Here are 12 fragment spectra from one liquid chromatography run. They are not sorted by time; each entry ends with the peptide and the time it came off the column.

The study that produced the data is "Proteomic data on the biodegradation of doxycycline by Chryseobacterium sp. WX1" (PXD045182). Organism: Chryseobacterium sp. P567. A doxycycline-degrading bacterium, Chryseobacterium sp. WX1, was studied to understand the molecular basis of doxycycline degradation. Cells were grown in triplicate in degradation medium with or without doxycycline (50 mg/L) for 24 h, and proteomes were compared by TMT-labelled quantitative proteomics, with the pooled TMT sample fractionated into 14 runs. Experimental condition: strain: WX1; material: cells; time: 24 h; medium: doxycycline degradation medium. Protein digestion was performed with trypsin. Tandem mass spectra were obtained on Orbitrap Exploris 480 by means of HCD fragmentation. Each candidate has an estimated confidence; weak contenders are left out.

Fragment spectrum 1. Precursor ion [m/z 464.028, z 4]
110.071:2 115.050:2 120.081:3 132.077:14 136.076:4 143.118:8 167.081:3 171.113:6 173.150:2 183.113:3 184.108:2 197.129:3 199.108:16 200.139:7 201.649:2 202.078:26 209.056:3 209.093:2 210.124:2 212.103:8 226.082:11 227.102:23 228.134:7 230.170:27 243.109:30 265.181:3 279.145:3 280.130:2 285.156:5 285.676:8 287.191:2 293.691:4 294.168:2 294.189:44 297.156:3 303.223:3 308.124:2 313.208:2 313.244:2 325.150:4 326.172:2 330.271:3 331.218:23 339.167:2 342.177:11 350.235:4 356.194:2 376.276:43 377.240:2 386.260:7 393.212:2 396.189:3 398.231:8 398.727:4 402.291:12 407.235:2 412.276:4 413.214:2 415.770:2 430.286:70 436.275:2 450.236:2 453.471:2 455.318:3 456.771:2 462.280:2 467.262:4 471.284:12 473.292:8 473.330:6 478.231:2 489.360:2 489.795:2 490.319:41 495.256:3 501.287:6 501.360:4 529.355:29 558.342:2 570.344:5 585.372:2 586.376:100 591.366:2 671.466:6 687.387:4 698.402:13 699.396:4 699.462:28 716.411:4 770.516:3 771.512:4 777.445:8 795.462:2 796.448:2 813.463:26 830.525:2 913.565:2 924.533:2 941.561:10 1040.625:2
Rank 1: (+229.16)-TVVGLNQVPQ(+0.98)PNK(+229.16)
Confidence: 99%
Alternatives: n/a
Peak identities: 376.276 y1, 490.319 y2, 294.189 y3++, 716.411 y4, 813.463 y5, 407.235 y5++, 456.771 y6++, 331.218 b1, 430.286 b2, 529.355 b3, 586.376 b4, 699.462 b5, 941.561 b7, 1040.625 b8, 473.292 y2-NH3, 570.344 y3-NH3, 285.676 y3-NH3++, 698.402 y4-H2O, 398.727 y5-NH3++, 412.276 b2-H2O, 924.533 b7-NH3, 303.223 a1, 402.291 a2, 501.360 a3, 671.466 a5, 913.565 a7, 143.118 internal GL-CO, 171.113 internal GL, 184.108 internal PN-CO, 197.129 internal VP, 199.108 internal PQ(+0.98)-CO, 200.139 internal LN-CO, 212.103 internal PN, 227.102 internal PQ(+0.98), 228.134 internal LN, 243.109 internal NQ, 285.156 internal GLN, 326.172 internal VPQ(+0.98), 342.177 internal NQV, 356.194 internal LNQ, 413.214 internal GLNQ, 230.170 intact tag
RT (min): 30.9

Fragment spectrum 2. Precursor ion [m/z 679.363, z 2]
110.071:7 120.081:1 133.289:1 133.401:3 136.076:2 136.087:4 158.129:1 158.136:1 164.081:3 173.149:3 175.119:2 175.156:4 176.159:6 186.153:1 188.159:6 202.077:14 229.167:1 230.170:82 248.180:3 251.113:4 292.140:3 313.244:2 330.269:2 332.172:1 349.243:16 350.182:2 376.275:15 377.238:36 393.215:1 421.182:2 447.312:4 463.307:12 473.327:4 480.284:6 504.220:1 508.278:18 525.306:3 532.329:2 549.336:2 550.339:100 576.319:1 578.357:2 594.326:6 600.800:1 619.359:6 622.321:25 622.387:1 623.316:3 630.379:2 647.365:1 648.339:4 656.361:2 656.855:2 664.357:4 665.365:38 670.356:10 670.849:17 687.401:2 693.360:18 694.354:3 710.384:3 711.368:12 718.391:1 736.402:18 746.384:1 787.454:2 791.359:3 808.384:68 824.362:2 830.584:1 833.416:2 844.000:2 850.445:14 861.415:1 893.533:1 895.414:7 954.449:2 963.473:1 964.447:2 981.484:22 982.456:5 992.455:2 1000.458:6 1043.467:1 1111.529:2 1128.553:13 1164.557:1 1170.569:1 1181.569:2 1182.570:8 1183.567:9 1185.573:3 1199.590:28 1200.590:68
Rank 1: (+229.16)-FMNAN(+0.98)SSK(+229.16)
Confidence: 99%
Alternatives: n/a
Peak identities: 376.275 y1, 463.307 y2, 550.339 y3, 665.365 y4, 736.402 y5, 850.445 y6, 981.484 y7, 377.238 b1, 508.278 b2, 622.321 b3, 693.360 b4, 808.384 b5, 895.414 b6, 982.456 b7, 532.329 y3-H2O, 648.339 y4-NH3, 718.391 y5-H2O, 833.416 y6-NH3, 963.473 y7-H2O, 791.359 b5-NH3, 349.243 a1, 480.284 a2, 594.326 a3, 954.449 a7, 670.356 precursor-H2O++, 670.849 precursor-NH3++, 120.081 imm. F, 230.170 intact tag
RT (min): 24.2

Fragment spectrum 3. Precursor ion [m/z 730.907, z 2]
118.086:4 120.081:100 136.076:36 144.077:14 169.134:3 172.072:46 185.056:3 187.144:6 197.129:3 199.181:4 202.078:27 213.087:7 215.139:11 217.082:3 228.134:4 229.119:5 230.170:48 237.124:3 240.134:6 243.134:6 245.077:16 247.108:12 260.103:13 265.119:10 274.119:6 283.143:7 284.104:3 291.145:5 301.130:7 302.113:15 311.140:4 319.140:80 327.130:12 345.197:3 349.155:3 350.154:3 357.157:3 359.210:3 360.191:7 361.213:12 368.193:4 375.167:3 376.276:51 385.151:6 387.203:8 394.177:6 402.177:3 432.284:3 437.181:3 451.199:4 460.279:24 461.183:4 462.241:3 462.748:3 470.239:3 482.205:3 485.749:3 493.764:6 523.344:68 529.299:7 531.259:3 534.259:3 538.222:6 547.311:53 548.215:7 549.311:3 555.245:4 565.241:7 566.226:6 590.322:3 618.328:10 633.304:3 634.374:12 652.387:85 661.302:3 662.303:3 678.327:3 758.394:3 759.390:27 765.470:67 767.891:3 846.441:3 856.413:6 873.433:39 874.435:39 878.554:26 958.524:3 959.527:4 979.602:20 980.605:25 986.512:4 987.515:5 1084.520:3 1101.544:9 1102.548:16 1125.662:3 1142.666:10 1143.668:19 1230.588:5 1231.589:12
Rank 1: NGFYTLIEFK(+229.16)
Confidence: 90%
Alternatives: n/a
Peak identities: 376.276 y1, 523.344 y2, 652.387 y3, 765.470 y4, 878.554 y5, 979.602 y6, 1142.666 y7, 172.072 b2, 319.140 b3, 482.205 b4, 634.374 y3-H2O, 301.130 b3-H2O, 302.113 b3-NH3, 565.241 b5-H2O, 566.226 b5-NH3, 678.327 b6-H2O, 144.077 a2, 291.145 a3, 187.144 internal TL-CO, 197.129 internal TL-H2O, 215.139 internal TL, 237.124 internal YT-CO, 243.134 internal IE, 247.108 internal YT-H2O, 265.119 internal YT, 283.143 internal FY-CO, 311.140 internal FY, 120.081 imm. F, 136.076 imm. Y, 230.170 intact tag, 980.605 y6 13C
RT (min): 41.0

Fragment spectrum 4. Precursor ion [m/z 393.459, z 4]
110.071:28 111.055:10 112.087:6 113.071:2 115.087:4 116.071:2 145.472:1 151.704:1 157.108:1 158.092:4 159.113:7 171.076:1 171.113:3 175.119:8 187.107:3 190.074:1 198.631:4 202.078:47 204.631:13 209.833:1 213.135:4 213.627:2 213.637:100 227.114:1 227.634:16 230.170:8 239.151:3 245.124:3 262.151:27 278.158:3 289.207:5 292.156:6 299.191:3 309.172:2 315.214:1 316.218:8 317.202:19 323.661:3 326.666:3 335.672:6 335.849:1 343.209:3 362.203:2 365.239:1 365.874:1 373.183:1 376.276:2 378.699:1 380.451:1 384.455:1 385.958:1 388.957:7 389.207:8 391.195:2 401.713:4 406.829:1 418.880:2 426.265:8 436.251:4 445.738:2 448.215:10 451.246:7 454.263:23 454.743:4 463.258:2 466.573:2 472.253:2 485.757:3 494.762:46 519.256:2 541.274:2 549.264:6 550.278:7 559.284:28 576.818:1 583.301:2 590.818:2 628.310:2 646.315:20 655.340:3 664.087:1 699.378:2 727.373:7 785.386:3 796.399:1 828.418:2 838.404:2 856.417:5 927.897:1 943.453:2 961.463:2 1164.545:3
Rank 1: (+229.16)-SHESVRPTGESR
Confidence: 99%
Alternatives: n/a
Peak identities: 175.119 y1, 262.151 y2, 391.195 y3, 448.215 y4, 549.264 y5, 646.315 y6, 323.661 y6++, 401.713 y7++, 451.246 y8++, 494.762 y9++, 559.284 y10++, 418.880 y11+++, 317.202 b1, 454.263 b2, 227.634 b2++, 583.301 b3, 292.156 b3++, 335.672 b4++, 463.258 b6++, 309.172 b6+++, 590.818 b9++, 655.340 b10++, 157.108 y1-H2O, 158.092 y1-NH3, 245.124 y2-NH3, 373.183 y3-H2O, 628.310 y6-H2O, 785.386 y7-NH3, 485.757 y9-H2O++, 550.278 y10-H2O++, 436.251 b2-H2O, 326.666 b4-H2O++, 454.743 b6-NH3++, 289.207 a1, 426.265 a2, 388.957 precursor-H2O++++, 159.113 internal SV-CO, 187.107 internal SV, 343.209 internal SVR, 472.253 internal ESVR, 110.071 imm. H, 112.087 imm. R-NH3, 230.170 intact tag, 389.207 precursor-H2O++++ 13C
RT (min): 7.2

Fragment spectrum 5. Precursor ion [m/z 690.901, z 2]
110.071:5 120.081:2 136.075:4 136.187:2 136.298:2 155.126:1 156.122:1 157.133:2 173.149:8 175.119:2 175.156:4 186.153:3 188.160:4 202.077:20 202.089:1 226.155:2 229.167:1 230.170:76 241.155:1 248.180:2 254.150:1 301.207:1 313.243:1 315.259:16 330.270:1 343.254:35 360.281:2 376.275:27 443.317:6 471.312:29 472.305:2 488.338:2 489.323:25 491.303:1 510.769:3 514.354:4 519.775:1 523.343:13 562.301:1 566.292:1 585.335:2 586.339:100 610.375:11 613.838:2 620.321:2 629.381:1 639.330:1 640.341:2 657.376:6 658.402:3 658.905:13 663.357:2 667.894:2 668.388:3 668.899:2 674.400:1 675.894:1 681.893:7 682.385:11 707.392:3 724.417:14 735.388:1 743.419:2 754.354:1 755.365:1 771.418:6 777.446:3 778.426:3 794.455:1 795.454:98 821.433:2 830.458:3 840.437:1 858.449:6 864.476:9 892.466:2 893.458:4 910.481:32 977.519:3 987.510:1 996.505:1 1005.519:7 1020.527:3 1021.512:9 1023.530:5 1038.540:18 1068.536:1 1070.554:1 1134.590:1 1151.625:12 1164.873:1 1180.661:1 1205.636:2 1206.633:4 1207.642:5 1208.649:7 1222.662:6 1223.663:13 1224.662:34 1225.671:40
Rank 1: (+229.16)-LQN(+0.98)ANSFK(+229.16)
Confidence: 99%
Alternatives: n/a
Peak identities: 376.275 y1, 523.343 y2, 610.375 y3, 724.417 y4, 795.454 y5, 910.481 y6, 1038.540 y7, 519.775 y7++, 343.254 b1, 471.312 b2, 586.339 b3, 657.376 b4, 771.418 b5, 858.449 b6, 1005.519 b7, 707.392 y4-NH3, 777.446 y5-H2O, 778.426 y5-NH3, 892.466 y6-H2O, 893.458 y6-NH3, 1020.527 y7-H2O, 1021.512 y7-NH3, 510.769 y7-H2O++, 840.437 b6-H2O, 987.510 b7-H2O, 315.259 a1, 443.317 a2, 629.381 a4, 743.419 a5, 830.458 a6, 977.519 a7, 681.893 precursor-H2O++, 682.385 precursor-NH3++, 120.081 imm. F, 230.170 intact tag
RT (min): 27.4

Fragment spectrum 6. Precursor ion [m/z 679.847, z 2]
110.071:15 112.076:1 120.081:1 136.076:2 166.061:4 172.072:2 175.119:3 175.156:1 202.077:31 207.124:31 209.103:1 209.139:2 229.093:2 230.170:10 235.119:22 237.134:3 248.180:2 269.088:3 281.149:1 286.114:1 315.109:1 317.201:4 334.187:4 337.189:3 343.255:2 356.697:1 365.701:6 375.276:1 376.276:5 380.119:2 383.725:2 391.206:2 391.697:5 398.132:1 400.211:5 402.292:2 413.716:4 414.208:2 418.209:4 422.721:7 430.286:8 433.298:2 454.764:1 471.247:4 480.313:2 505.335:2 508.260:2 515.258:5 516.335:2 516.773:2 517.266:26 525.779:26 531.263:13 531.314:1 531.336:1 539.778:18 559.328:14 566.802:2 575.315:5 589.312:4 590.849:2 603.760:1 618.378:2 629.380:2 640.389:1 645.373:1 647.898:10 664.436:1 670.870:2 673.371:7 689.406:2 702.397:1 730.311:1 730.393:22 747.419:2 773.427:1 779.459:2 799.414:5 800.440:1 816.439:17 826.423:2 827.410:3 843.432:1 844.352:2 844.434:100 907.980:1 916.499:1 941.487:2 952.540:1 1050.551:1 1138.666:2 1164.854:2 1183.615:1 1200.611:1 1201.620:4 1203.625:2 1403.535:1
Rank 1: (+229.16)-SLENGNPHVY
Confidence: 99%
Alternatives: n/a
Peak identities: 281.149 y2, 418.209 y3, 515.258 y4, 317.201 b1, 430.286 b2, 559.328 b3, 673.371 b4, 730.393 b5, 844.434 b6, 941.487 b7, 539.778 b8++, 589.312 b9++, 826.423 b6-H2O, 827.410 b6-NH3, 531.263 b8-NH3++, 402.292 a2, 531.336 a3, 645.373 a4, 702.397 a5, 816.439 a6, 172.072 internal NG, 207.124 internal PH-CO, 209.139 internal HV-CO, 235.119 internal PH, 237.134 internal HV, 286.114 internal NGN, 334.187 internal PHV, 110.071 imm. H, 136.076 imm. Y, 230.170 intact tag
RT (min): 20.7

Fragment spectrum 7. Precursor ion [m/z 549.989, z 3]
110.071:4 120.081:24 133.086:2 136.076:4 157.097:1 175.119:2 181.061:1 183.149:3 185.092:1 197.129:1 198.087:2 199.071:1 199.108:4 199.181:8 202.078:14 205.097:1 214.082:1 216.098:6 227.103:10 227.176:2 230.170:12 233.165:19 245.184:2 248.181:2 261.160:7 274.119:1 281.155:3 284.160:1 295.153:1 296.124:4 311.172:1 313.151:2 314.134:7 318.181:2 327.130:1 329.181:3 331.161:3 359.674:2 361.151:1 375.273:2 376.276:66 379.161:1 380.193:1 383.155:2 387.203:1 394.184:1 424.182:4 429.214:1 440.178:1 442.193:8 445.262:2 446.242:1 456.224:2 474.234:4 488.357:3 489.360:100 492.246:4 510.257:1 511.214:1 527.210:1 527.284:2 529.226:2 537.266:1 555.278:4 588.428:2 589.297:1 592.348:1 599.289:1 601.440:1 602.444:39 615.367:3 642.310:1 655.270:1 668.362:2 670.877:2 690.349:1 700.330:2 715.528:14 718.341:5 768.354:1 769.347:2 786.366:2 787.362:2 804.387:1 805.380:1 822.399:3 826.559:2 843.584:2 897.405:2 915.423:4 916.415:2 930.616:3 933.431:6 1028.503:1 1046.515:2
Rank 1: LFGSSPESQLIIK(+229.16)
Confidence: 99%
Alternatives: n/a
Peak identities: 376.276 y1, 489.360 y2, 245.184 y2++, 602.444 y3, 715.528 y4, 843.584 y5, 930.616 y6, 261.160 b2, 318.181 b3, 492.246 b5, 589.297 b6, 718.341 b7, 805.380 b8, 933.431 b9, 1046.515 b10, 826.559 y5-NH3, 387.203 b4-H2O, 474.234 b5-H2O, 700.330 b7-H2O, 787.362 b8-H2O, 915.423 b9-H2O, 1028.503 b10-H2O, 233.165 a2, 690.349 a7, 157.097 internal SP-CO, 185.092 internal SP, 198.087 internal SQ-H2O, 199.108 internal PE-CO, 199.181 internal LI-CO, 205.097 internal FG, 216.098 internal SQ, 227.103 internal PE, 227.176 internal LI, 296.124 internal SPE-H2O, 311.172 internal SQL-H2O, 314.134 internal SPE, 329.181 internal SQL, 379.161 internal FGSS, 442.193 internal PESQ, 555.278 internal PESQL, 668.362 internal PESQLI, 120.081 imm. F, 230.170 intact tag
RT (min): 35.0

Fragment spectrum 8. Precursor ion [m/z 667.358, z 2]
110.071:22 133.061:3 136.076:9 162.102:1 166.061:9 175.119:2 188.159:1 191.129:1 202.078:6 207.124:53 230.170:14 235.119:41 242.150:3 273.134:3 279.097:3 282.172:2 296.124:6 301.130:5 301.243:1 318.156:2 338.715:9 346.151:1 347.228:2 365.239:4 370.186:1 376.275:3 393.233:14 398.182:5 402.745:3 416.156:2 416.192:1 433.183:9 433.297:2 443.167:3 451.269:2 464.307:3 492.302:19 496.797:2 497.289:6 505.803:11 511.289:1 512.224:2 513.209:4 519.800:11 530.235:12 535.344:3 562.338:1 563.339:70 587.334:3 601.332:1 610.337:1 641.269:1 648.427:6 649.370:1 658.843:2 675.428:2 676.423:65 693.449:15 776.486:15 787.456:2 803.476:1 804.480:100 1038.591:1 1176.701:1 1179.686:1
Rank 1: (+229.16)-YVALQPHYN
Confidence: 99%
Alternatives: n/a
Peak identities: 133.061 y1, 296.124 y2, 433.183 y3, 530.235 y4, 393.233 b1, 492.302 b2, 563.339 b3, 676.423 b4, 804.480 b5, 1038.591 b7, 519.800 b7++, 601.332 b8++, 279.097 y2-NH3, 416.156 y3-NH3, 512.224 y4-H2O, 513.209 y4-NH3, 641.269 y5-NH3, 787.456 b5-NH3, 511.289 b7-NH3++, 365.239 a1, 464.307 a2, 535.344 a3, 648.427 a4, 776.486 a5, 658.843 precursor-NH3++, 207.124 internal PH-CO, 235.119 internal PH, 242.150 internal LQ, 273.134 internal HY-CO, 301.130 internal HY, 398.182 internal PHY, 110.071 imm. H, 136.076 imm. Y, 230.170 intact tag
RT (min): 25.4

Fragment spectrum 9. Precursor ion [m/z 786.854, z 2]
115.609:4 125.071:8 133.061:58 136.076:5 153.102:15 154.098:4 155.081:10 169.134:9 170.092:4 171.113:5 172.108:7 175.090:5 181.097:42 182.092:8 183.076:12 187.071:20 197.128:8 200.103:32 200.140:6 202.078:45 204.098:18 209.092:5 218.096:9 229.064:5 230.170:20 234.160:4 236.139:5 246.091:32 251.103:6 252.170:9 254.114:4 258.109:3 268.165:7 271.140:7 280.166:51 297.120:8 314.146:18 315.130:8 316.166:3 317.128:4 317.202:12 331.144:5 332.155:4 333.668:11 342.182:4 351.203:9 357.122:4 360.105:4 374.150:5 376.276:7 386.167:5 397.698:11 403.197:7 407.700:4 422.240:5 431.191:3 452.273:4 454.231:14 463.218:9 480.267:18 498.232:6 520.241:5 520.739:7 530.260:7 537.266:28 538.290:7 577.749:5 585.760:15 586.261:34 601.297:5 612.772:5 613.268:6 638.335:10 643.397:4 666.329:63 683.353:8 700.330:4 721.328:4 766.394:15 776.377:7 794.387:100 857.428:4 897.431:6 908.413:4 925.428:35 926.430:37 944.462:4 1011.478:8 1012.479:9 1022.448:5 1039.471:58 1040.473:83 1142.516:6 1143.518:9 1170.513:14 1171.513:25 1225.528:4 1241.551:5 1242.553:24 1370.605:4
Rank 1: (+229.16)-SYGEQMNMAQAN
Confidence: 99%
Alternatives: n/a
Peak identities: 133.061 y1, 204.098 y2, 332.155 y3, 403.197 y4, 317.202 b1, 480.267 b2, 666.329 b4, 794.387 b5, 925.428 b6, 1039.471 b7, 1170.513 b8, 1241.551 b9, 187.071 y2-NH3, 314.146 y3-H2O, 315.130 y3-NH3, 386.167 y4-NH3, 776.377 b5-H2O, 1022.448 b7-NH3, 452.273 a2, 638.335 a4, 766.394 a5, 897.431 a6, 1011.478 a7, 1142.516 a8, 271.140 internal AQA, 317.128 internal NMA, 331.144 internal MAQ, 374.150 internal QMN, 136.076 imm. Y, 230.170 intact tag, 926.430 b6 13C, 1012.479 a7 13C
RT (min): 22.3

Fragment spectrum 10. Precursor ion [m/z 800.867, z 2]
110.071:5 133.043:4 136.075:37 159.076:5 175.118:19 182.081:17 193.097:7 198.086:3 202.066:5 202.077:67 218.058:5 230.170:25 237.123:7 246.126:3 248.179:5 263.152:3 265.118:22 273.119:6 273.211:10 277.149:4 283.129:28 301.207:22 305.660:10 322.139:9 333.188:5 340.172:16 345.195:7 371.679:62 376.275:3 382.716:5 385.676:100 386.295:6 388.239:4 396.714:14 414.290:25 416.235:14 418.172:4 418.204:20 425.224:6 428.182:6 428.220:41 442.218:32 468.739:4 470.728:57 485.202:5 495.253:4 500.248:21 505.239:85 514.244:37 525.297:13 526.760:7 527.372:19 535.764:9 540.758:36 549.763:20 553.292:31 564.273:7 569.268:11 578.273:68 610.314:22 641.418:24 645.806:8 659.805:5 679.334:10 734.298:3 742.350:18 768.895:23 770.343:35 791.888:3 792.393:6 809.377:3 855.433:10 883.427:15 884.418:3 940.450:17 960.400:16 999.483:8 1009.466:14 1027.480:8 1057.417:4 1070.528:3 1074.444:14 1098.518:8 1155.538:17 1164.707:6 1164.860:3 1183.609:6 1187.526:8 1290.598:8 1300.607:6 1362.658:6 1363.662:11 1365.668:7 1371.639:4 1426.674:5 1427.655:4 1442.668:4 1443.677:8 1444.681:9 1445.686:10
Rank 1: (+229.16)-DAHGC(+57.02)IGSAGYTY
Confidence: 99%
Alternatives: n/a
Peak identities: 182.081 y1, 283.129 y2, 345.195 b1, 416.235 b2, 553.292 b3, 610.314 b4, 770.343 b5, 883.427 b6, 442.218 b6++, 940.450 b7, 470.728 b7++, 1027.480 b8, 514.244 b8++, 1098.518 b9, 549.763 b9++, 1155.538 b10, 578.273 b10++, 659.805 b11++, 265.118 y2-H2O, 428.182 y3-H2O, 485.202 y4-H2O, 1009.466 b8-H2O, 505.239 b8-H2O++, 540.758 b9-H2O++, 569.268 b10-H2O++, 388.239 a2, 525.297 a3, 742.350 a5, 855.433 a6, 999.483 a8, 1070.528 a9, 159.076 internal SA, 218.058 internal GC(+57.02), 273.119 internal GSAG, 322.139 internal GYT, 418.172 internal C(+57.02)IGS, 110.071 imm. H, 133.043 imm. C(cam), 136.075 imm. Y, 230.170 intact tag
RT (min): 21.9

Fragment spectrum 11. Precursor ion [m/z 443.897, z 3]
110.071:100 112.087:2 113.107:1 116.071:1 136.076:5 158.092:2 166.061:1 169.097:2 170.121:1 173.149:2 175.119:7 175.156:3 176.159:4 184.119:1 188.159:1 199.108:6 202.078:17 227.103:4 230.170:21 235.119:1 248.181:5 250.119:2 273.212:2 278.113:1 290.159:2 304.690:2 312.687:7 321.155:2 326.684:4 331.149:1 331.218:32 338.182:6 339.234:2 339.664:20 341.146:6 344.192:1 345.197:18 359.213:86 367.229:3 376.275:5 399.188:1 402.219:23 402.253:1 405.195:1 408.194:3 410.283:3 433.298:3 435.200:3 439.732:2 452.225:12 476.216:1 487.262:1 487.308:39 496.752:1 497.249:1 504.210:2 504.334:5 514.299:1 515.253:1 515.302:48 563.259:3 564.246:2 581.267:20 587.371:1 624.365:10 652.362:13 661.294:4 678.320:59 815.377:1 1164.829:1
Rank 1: (+229.16)-N(+0.98)GIHPENYR
Confidence: 99%
Alternatives: n/a
Peak identities: 175.119 y1, 338.182 y2, 452.225 y3, 581.267 y4, 678.320 y5, 339.664 y5++, 815.377 y6, 408.194 y6++, 345.197 b1, 402.219 b2, 515.302 b3, 652.362 b4, 326.684 b4++, 439.732 b6++, 496.752 b7++, 158.092 y1-NH3, 321.155 y2-NH3, 435.200 y3-NH3, 563.259 y4-H2O, 564.246 y4-NH3, 661.294 y5-NH3, 331.149 y5-NH3++, 399.188 y6-H2O++, 487.308 a3, 624.365 a4, 199.108 internal PE-CO, 227.103 internal PE, 235.119 internal HP, 250.119 internal NY-CO, 278.113 internal NY, 341.146 internal PEN, 504.210 internal PENY, 110.071 imm. H, 112.087 imm. R-NH3, 136.076 imm. Y, 230.170 intact tag, 497.249 b7++ 13C
RT (min): 15.3

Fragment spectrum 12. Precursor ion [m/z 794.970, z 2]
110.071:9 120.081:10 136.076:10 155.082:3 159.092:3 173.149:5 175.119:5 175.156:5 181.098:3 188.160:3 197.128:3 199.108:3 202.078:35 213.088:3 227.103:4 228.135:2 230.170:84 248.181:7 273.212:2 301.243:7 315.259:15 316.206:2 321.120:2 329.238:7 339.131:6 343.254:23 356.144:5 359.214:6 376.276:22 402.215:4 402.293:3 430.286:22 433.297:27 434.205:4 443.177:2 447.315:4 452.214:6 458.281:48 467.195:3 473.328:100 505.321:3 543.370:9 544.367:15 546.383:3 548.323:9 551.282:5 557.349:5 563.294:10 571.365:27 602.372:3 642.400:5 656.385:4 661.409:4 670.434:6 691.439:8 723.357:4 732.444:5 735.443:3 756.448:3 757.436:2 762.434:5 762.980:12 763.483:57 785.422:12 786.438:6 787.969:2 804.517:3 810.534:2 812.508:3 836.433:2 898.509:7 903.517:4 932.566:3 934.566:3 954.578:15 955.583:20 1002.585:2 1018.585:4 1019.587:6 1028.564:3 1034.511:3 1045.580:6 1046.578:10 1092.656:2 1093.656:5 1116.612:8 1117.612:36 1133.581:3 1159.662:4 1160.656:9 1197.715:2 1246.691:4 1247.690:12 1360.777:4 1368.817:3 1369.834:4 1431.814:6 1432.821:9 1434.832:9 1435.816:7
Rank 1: (+229.16)-ISPEEIFAPK(+229.16)
Confidence: 99%
Alternatives: n/a
Peak identities: 376.276 y1, 473.328 y2, 544.367 y3, 691.439 y4, 804.517 y5, 1159.662 y8, 1246.691 y9, 343.254 b1, 430.286 b2, 656.385 b4, 785.422 b5, 898.509 b6, 1045.580 b7, 1116.612 b8, 458.281 y6-H2O++, 315.259 a1, 402.293 a2, 356.144 internal PEE, 443.177 internal SPEE, 120.081 imm. F, 230.170 intact tag
RT (min): 38.6